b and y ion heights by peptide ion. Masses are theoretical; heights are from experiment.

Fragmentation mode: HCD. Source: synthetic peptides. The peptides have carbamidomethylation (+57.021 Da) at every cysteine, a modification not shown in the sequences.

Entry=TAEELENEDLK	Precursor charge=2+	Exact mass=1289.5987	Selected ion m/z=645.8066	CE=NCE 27
m/z|Relative intensity %|assignment
147.113|13.0|y1
173.092|100.0|b2
260.197|20.0|y2
302.135|33.0|b3
375.224|11.0|y3
430.722|8.0|y7²⁺
431.177|23.0|b4
504.266|9.0|y4
544.261|7.0|b5
559.764|7.0|y9²⁺
595.283|3.0|y10²⁺
618.309|34.0|y5
673.304|3.0|b6
747.352|53.0|y6
860.436|46.0|y7
989.479|39.0|y8
1031.416|1.0|b9
1118.521|49.0|y9
1189.558|4.0|y10

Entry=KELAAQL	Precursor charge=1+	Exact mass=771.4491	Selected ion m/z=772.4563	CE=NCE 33
m/z|Relative intensity %|assignment
258.145|47.0|b2
260.160|28.0|y2
331.198|16.0|y3
371.229|79.0|b3
442.266|95.0|b4
513.303|100.0|b5
515.319|20.0|y5
641.362|69.0|b6

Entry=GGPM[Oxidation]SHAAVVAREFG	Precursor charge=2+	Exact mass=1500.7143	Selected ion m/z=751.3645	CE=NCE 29
m/z|Relative intensity %|assignment
212.103|23.0|b3
359.138|14.0|b4
446.170|14.0|b5
508.251|11.0|y4
528.783|21.0|y10²⁺
572.299|14.0|y11²⁺
575.793|12.0|b12²⁺
579.289|32.0|y5
583.229|17.0|b6
640.314|20.0|b13²⁺
645.817|5.0|y12²⁺
654.266|27.0|b7
678.357|43.0|y6
694.343|60.0|y13²⁺
713.848|27.0|b14²⁺
722.854|9.0|y14²⁺
725.304|19.0|b8
777.425|37.0|y7
824.372|19.0|b9
848.462|85.0|y8
919.500|100.0|y9
923.440|9.0|b10
994.477|8.0|b11
1056.558|51.0|y10
1143.591|44.0|y11

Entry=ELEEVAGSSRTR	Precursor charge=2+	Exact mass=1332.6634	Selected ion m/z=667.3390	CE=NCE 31
m/z|Relative intensity %|assignment
175.119|43.8|y1
243.134|43.8|b2
276.167|12.5|y2
332.180|6.2|y6²⁺
367.699|18.8|y7²⁺
372.177|31.2|b3
417.233|68.8|y8²⁺
481.754|81.2|y9²⁺
501.219|37.5|b4
546.276|50.0|y10²⁺
600.288|12.5|b5
602.818|100.0|y11²⁺
606.332|6.2|y5
663.353|37.5|y6
734.390|56.2|y7
833.459|25.0|y8
962.501|18.8|y9
1058.511|6.2|b10
1091.544|12.5|y10
1159.559|18.8|b11

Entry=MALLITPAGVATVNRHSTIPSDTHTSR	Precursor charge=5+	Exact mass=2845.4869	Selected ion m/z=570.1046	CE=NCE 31
m/z|Relative intensity %|assignment
175.119|3.0|y1
203.085|72.0|b2
250.632|9.0|y4²⁺
262.151|2.0|y2
301.156|25.0|y5²⁺
316.169|63.0|b3
363.199|12.0|y3
429.253|22.0|b4
450.712|67.0|y8²⁺
500.258|10.0|y4
507.254|4.0|y9²⁺
536.933|2.0|y14³⁺
542.337|7.0|b5
601.305|23.0|y5
603.638|11.0|y16³⁺
627.317|22.0|y17³⁺
643.385|7.0|b6
679.347|26.0|y19³⁺
703.026|23.0|y20³⁺
716.332|7.0|y6
735.377|80.0|y21³⁺
769.060|29.0|y22³⁺
803.364|14.0|y7
804.896|6.0|y14²⁺
806.754|2.0|y23³⁺
854.430|9.0|y15²⁺
868.496|2.0|b9
900.417|100.0|y8
904.954|20.0|y16²⁺
940.472|38.0|y17²⁺
990.006|6.0|y18²⁺
1013.501|5.0|y9
1018.517|16.0|y19²⁺
1054.036|15.0|y20²⁺
1102.562|7.0|y21²⁺
1114.549|4.0|y10
1201.581|2.0|y11

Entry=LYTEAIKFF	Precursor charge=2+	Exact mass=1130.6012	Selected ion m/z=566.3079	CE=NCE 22
m/z|Relative intensity %|assignment
166.086|15.0|y1
277.155|44.0|b2
313.155|16.0|y2
378.202|11.0|b3
428.234|16.0|y7²⁺
441.250|16.0|y3
483.768|3.0|b8²⁺
507.245|3.0|b4
509.766|4.0|y8²⁺
554.334|12.0|y4
578.282|8.0|b5
625.371|21.0|y5
691.366|11.0|b6
754.413|20.0|y6
819.461|6.0|b7
855.461|100.0|y7
966.529|15.0|b8
1018.524|11.0|y8

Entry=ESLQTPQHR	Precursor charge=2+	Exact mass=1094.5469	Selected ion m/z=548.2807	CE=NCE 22
m/z|Relative intensity %|assignment
175.119|11.0|y1
217.082|9.0|b2
319.672|2.0|y5²⁺
330.166|9.0|b3
383.701|11.0|y6²⁺
440.243|47.0|y7²⁺
458.225|18.0|b4
483.759|24.0|y8²⁺
537.289|100.0|y4
559.272|17.0|b5
638.337|72.0|y5
766.395|35.0|y6
879.480|7.0|y7
921.442|8.0|b8